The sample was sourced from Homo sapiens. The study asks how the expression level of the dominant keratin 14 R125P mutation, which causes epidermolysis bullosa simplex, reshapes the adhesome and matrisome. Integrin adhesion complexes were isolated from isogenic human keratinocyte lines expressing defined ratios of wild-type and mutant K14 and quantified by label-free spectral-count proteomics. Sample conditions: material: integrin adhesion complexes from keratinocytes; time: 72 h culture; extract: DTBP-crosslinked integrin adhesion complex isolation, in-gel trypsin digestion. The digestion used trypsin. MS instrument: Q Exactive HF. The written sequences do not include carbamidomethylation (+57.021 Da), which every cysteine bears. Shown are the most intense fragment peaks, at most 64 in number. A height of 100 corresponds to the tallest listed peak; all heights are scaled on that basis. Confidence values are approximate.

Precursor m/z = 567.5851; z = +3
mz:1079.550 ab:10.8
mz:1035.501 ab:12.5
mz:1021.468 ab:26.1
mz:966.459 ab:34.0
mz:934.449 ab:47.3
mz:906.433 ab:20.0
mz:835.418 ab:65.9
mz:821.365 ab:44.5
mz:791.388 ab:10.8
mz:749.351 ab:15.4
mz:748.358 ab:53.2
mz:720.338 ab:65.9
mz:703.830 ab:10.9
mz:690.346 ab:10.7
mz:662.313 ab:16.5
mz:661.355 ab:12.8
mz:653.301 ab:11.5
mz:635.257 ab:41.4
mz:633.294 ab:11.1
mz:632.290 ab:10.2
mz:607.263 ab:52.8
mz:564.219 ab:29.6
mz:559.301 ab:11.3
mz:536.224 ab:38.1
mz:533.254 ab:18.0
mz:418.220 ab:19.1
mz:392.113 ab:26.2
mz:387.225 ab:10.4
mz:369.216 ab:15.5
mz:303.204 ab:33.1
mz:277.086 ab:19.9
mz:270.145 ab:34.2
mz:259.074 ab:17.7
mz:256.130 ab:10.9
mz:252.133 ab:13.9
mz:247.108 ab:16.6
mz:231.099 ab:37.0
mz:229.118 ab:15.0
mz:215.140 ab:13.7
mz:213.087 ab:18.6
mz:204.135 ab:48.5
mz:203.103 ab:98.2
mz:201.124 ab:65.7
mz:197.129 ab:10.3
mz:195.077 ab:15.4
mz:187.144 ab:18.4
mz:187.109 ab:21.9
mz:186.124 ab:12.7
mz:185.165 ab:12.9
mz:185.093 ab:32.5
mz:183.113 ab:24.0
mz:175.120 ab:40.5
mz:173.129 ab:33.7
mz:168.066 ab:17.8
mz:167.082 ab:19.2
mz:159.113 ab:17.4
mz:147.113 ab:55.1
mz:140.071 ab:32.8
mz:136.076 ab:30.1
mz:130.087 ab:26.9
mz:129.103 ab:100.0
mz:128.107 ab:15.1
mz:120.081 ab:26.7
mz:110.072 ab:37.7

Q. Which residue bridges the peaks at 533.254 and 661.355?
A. Delta = 128.101; match: lysine (K) (residue mass 128.095).

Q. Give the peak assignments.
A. 147.113 is y1+ +K | 204.135 is y2+ +G | 303.204 is y3+ +V | 533.254 is y5+ +DD | 661.355 is y6+ +K | 835.418 is y8+ +SS | 966.459 is y9+ +M | 1079.550 is y10+ +L | 662.313 is y12++ +ED | 231.099 is b2+ +TE | 129.103 is y1-H2O+ | 130.087 is y1-NH3+ | 186.124 is y2-H2O+ | 187.109 is y2-NH3+ | 653.301 is y12-H2O++ | 213.087 is b2-H2O+ | 203.103 is a2+ | 392.113 is int M(ox)ED

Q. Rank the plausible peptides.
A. TEM(ox)EDLMSSKDDVGK
Certainty: 0.98

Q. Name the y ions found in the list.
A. y1, y2, y3, y5, y6, y8, y9, y10 and y12.